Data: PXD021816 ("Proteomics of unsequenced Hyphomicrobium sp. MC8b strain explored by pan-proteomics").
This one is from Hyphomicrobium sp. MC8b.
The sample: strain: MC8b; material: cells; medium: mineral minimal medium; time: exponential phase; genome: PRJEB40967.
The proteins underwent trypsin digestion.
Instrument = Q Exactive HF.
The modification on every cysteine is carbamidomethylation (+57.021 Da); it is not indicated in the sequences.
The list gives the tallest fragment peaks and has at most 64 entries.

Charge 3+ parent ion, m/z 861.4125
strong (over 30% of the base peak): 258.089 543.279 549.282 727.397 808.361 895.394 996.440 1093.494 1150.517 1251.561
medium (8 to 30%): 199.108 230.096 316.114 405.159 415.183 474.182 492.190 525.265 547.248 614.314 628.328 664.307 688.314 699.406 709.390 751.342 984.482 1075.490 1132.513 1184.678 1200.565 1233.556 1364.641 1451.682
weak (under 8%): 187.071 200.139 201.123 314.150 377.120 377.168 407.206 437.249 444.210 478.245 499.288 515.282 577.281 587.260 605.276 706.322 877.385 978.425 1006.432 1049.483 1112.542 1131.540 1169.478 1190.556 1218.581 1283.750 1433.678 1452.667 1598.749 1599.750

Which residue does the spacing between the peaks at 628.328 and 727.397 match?
Gap: 99.069 | Match: valine (V) | Residue mass: 99.068

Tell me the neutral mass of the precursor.
The m/z less the proton mass (1.00728), all multiplied by 3, is 2581.216 Da.

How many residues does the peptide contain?
Residue count: 25.

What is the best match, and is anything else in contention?
LAKGEEVPCFSLTGPTSGSDAATMR, very high, 99%

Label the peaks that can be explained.
y3 (407.206); y4 (478.245); y5 (549.282); y6 (664.307); y7 (751.342); y8 (808.361); y9 (895.394); y10 (996.440); y11 (1093.494); y11^2+ (547.248); y12 (1150.517); y13 (1251.561); y14 (1364.641); y15 (1451.682); y16 (1598.749); b5 (499.288); b6 (628.328); b7 (727.397); b9 (984.482); b10 (1131.540); b11 (1218.581); y9-H2O (877.385); y10-H2O (978.425); y11-H2O (1075.490); y12-H2O (1132.513); y13-H2O (1233.556); y15-H2O (1433.678); y23-H2O^2+ (1190.556); b7-H2O (709.390); b11-H2O (1200.565); a7 (699.406); internal GE (187.071); internal PT (199.108); internal AK (200.139); internal SL (201.123); internal PC-CO (230.096); internal PC (258.089); internal GEE (316.114); internal PCF (405.159); internal GEEV (415.183); internal KGEE (444.210); internal PCFS (492.190); internal PCFSL (605.276); internal PCFSLT (706.322); y16 isotope (1599.750)

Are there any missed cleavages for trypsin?
The missed-cleavage count is 1, with no cut after K3.

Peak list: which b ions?
b5, b6, b7, b9, b10 and b11.

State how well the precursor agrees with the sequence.
The error is +0.2 ppm relative to the theoretical m/z of 861.4124.

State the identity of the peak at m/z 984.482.
It is b9 at m/z 984.482: the first 9 residues (LAKGEEVPC), charge 1+.